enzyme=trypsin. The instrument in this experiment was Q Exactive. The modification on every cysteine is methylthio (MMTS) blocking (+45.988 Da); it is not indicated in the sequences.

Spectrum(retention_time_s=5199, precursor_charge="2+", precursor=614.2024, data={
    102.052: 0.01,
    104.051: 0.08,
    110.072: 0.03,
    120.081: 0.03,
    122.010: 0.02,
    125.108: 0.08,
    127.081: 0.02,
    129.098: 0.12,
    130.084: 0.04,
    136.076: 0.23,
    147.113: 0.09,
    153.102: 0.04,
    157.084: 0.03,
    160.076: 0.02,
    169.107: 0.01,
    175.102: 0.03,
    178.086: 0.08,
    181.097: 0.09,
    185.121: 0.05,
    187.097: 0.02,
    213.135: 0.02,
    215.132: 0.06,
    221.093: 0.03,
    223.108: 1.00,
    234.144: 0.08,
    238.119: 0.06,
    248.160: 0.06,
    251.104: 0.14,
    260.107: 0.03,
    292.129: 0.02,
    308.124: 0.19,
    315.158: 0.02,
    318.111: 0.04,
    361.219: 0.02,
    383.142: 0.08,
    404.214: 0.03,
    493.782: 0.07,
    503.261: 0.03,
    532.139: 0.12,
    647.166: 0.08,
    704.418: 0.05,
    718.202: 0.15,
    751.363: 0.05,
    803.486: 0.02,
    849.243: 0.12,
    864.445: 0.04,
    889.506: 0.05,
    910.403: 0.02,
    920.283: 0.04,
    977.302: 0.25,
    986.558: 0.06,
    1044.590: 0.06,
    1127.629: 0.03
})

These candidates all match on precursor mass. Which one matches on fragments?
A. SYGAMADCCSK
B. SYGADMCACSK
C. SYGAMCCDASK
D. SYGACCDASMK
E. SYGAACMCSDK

Best fit: A

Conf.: 0.99
Assignments:
  104.051 Imm-M
  136.076 Imm-Y
  147.113 y1
  221.093 YG internal
  223.108 a2
  234.144 y2
  251.104 b2
  260.107 GAM internal
  292.129 YGA internal
  308.124 b3
  318.111 MAD internal
  383.142 y3
  532.139 y4
  647.166 y5
  718.202 y6
  849.243 y7
  920.283 y8
  977.302 y9